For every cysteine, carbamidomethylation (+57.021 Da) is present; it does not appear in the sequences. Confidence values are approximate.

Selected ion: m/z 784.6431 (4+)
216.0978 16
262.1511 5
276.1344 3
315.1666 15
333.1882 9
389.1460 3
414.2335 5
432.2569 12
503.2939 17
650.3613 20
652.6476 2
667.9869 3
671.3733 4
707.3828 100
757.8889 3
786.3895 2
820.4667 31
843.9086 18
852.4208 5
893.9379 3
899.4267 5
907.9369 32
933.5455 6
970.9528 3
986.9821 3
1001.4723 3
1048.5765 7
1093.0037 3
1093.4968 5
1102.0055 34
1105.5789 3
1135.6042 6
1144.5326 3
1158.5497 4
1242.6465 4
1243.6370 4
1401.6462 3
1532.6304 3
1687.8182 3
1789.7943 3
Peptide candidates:
  SQVVKEGYTIHGNTGDQWSDLLGFAVASR [99%]
Mods: none | Elemental formula: C138H211N39O45 | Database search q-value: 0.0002 | Neutral mass: 3134.543 Da
Ion assignments: y7 = 707.38; b20^2 = 1102.01; b17^2 = 907.94; y8 = 820.47; y6 = 650.36; b16^2 = 843.91; y5 = 503.29; b2 = 216.10; b3 = 315.17; y4 = 432.26; y3 = 333.19; y10 = 1048.58; y11 = 1135.60; y9 = 933.55; b17-17^2 = 899.43; b20-17^2 = 1093.50; y2 = 262.15; b4 = 414.23; b11 = 1242.65; b6 = 671.37; b21^2 = 1158.55; GFA internal = 276.13; b14^2 = 757.89; WSD internal = 389.15; b20-18^2 = 1093.00; b10 = 1105.58; b15^2 = 786.39

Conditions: Organism of origin: Arabidopsis thaliana. Immunoprecipitation-mass spectrometry was used to find proteins that interact with coilin in Arabidopsis. Transgenic seedlings expressing epitope-tagged coilin (coilin-FLAG, FLAG-coilin or coilin-mRed) were used as bait, with anti-FLAG or RFP-trap pull-downs. The sample: strain: Col-0; material: seedlings; time: 2 weeks old. Proteolytic enzyme: trypsin. Instrument and fragmentation method: Q Exactive, HCD.